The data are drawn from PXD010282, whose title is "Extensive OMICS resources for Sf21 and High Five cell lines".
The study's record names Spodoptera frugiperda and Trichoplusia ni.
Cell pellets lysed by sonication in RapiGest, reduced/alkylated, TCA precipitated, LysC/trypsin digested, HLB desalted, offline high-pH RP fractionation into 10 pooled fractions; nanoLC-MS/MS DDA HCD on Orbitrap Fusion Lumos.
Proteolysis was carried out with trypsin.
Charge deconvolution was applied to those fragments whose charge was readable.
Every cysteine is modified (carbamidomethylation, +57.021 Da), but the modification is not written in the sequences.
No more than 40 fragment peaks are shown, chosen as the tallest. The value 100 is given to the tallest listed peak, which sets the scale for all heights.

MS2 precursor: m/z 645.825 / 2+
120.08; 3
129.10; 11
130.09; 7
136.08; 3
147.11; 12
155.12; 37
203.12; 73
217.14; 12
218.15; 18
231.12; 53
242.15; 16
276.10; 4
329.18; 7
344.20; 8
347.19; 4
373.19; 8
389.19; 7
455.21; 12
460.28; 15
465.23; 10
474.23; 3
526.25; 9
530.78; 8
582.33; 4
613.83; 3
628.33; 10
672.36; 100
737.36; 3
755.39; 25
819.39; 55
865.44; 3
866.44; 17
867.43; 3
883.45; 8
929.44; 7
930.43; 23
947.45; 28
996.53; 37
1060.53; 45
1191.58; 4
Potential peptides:
  VMLQM(+15.99)PDLEAK (99%)
Modifications: oxidation on M5
Formula: C55H95N13O18S2
Calculated mass: 1289.6359 Da
Matched intensity: 87%
Bonds covered: 9 of 10
Protein match: glutathione transferase (LOC113497263, A0A7E5VWQ0)
Protein positions: 166-176
Order not fixed by the main ion series: P6-D7
Explained peaks:
y1-H2O 129.10
y1-NH3 130.09
y1 147.11
a2 203.12
y2 218.15
b2 231.12
int(LQ) 242.15
int(QM(+15.99)) 276.10
y3-H2O 329.18
b3 344.20
y3 347.19
int(MLQ) 373.19
int(LQM(+15.99)) 389.19
int(PDLE) 455.21
y4 460.28
y8-H2O^2 465.23
y8^2 474.23
int(PDLEA) 526.25
y9^2 530.78
prec-CH4SO^2 613.83
y6 672.36
y7-CH4SO 755.39
y7 819.39
y8-CH4SO 883.45
y8-H2O 929.44
y8-NH3 930.43
y8 947.45
y9-CH4SO 996.53
y9 1060.53
y10 1191.58